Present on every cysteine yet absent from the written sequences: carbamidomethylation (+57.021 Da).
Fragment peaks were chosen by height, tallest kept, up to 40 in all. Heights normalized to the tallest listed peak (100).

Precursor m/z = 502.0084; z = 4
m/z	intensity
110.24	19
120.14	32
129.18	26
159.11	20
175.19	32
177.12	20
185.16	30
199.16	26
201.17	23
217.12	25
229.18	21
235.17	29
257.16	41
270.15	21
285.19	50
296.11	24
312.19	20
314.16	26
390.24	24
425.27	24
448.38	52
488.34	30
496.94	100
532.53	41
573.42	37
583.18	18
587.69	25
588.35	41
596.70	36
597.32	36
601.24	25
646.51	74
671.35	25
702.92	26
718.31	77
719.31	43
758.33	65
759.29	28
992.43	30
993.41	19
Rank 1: ASEPSEIVEAPHSFVIHR (confident, 99%)
Formula: C89H137N25O28
Bond coverage: 13 of 17
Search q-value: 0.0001
Protein match: Protein Peter pan (ppan, Q9VDE5)
Location: 18-35
Taxon: Drosophila melanogaster
Neutral mass: 2004.004 Da
Order taken from the database: A1-S2, P4-E6, F14-V15
Fragment matches:
110.24	19	immonium H
120.14	32	immonium F
129.18	26	?
159.11	20	b2
175.19	32	y1
177.12	20	?
185.16	30	?
199.16	26	?
201.17	23	?
217.12	25	?
229.18	21	?
235.17	29	?
257.16	41	?
270.15	21	b3-H2O
285.19	50	?
296.11	24	?
312.19	20	y2
314.16	26	?
390.24	24	?
425.27	24	y3
448.38	52	y7++
488.34	30	?
496.94	100	y8++
532.53	41	y9++
573.42	37	y15+++
583.18	18	b6-H2O
587.69	25	y10-H2O++
588.35	41	?
596.70	36	y10++
597.32	36	?
601.24	25	b6
646.51	74	y11++
671.35	25	y5
702.92	26	y12++
718.31	77	?
719.31	43	?
758.33	65	y6
759.29	28	y6 isotope
992.43	30	y8
993.41	19	y8 isotope

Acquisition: The study covers Drosophila melanogaster and Homo sapiens. Sample conditions: strain: S2. For digestion, trypsin was used. Run on Orbitrap Fusion. Fragment masses are of low resolution, good to about 0.5 m/z.